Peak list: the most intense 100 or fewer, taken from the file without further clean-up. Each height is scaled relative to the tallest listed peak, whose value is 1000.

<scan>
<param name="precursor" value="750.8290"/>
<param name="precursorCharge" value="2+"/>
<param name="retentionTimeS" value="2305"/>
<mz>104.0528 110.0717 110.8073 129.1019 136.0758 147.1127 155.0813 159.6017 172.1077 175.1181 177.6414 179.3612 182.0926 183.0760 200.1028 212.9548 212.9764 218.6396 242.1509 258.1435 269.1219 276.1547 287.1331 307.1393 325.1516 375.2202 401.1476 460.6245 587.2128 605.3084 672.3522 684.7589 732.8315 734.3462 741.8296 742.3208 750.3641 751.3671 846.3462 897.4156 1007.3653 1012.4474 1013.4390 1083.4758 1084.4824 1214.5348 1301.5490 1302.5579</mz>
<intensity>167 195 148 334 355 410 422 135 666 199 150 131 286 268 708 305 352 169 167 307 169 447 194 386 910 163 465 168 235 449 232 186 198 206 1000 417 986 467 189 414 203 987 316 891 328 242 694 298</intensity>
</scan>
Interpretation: QASMADYEETVEK [high]
Molecular formula: C62H97N15O26S | Intensity explained: 64% | Backbone bonds with an ion: 10 of 12 | Source protein: Alpha-aminoadipic semialdehyde dehydrogenase (ALDH7A1, Q2KJC9) | Protein's organism: Bos taurus | Observed mass: 1499.643 Da | Order not fixed by the main ion series: Q1-A2, E9-T10
Peak assignments: 104.0528 imm(M) | 129.1019 y1-H2O | 136.0758 imm(Y) | 147.1127 y1 | 172.1077 a2 | 182.0926 b2-H2O | 183.0760 b2-NH3 | 200.1028 b2 | 258.1435 y2-H2O | 269.1219 b3-H2O | 276.1547 y2 | 287.1331 b3 | 375.2202 y3 | 401.1476 b4-NH3 | 587.2128 b6-NH3 | 605.3084 y5 | 734.3462 y6 | 741.8296 prec-H2O^2 | 742.3208 prec-NH3^2 | 897.4156 y7 | 1007.3653 b9-H2O | 1012.4474 y8 | 1083.4758 y9 | 1084.4824 y9 M+1 | 1214.5348 y10 | 1301.5490 y11 | 1302.5579 y11 M+1

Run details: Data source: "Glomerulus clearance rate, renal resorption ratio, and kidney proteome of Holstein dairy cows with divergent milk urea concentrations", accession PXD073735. Sample: Bos taurus. Conditions of this sample: strain: German Holstein; material: kidney cortex and medulla; medium: total mixed ration, 15% crude protein. The proteins had been digested by trypsin. The instrument used was Q Exactive HF.